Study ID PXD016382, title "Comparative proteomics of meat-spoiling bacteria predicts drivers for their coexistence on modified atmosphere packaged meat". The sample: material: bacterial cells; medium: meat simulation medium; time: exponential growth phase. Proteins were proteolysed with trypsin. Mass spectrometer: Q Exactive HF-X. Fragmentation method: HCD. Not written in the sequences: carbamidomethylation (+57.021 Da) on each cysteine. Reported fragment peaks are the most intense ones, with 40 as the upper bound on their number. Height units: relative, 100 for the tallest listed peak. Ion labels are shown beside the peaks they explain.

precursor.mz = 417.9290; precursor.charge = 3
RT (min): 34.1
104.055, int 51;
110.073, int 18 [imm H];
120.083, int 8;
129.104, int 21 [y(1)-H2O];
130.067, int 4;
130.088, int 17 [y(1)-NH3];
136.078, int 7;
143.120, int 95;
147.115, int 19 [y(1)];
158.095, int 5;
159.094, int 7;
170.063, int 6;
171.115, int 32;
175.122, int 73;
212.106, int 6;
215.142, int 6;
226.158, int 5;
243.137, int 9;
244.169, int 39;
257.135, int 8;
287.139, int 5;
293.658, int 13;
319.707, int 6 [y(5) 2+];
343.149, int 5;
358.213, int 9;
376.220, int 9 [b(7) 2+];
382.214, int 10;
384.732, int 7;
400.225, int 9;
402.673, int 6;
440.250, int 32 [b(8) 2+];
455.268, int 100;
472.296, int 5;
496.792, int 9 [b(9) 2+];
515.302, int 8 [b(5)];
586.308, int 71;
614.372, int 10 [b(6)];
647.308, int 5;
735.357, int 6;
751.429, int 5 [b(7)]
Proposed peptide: RLASSVHQLLK (99%)
Elemental formula: C55H98N18O15
Calculated monoisotopic mass: 1250.7459 Da
Mass error: +15.4 ppm
Explained intensity: 20%
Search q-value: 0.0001
Observed mass: 1250.765 Da